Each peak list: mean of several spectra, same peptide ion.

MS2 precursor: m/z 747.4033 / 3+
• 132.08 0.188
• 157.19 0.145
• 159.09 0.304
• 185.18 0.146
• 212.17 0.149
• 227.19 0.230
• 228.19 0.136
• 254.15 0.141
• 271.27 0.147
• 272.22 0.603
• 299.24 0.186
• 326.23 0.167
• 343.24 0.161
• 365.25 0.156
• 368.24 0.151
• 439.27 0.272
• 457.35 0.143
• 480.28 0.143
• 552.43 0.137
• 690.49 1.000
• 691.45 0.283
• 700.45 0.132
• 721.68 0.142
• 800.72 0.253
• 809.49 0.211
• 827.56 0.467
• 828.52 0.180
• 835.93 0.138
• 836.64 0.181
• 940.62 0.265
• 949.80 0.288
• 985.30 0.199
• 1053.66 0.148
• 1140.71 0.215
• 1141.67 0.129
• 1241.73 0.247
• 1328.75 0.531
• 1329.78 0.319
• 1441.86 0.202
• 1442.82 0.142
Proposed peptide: SALAGGLASALSTSLLHPIDSMK [almost certain]
Modifications: none; Theoretical neutral mass: 2239.1882 Da; Matched intensity: 82%; Cleavages seen: 16 of 22; Residues the ladder does not order: S1-A2, S9-A10, P18-I19, S21-K23
Fragment matches: b2 (159.09), b3-H2O (254.15), b3 (272.22), b4-NH3 (326.23), b4 (343.24), y3 (365.25), b6-H2O (439.27), b6 (457.35), y4 (480.28), b7-H2O (552.43), y6 (690.49), y6 13C (691.45), a9 (700.45), y13++ (721.68), y15++ (800.72), y7-H2O (809.49), y7 (827.56), y7 13C (828.52), y16++ (835.93), y8 (940.62), y19++ (949.80), y20++ (985.30), y9 (1053.66), y10 (1140.71), y10 13C (1141.67), y11 (1241.73), y12 (1328.75), y12 13C (1329.78), y13 (1441.86), y13 13C (1442.82)

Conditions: Taxonomy: Zea mays. Fragmentation technique: HCD. Fragment m/z values are accurate only to about 0.5.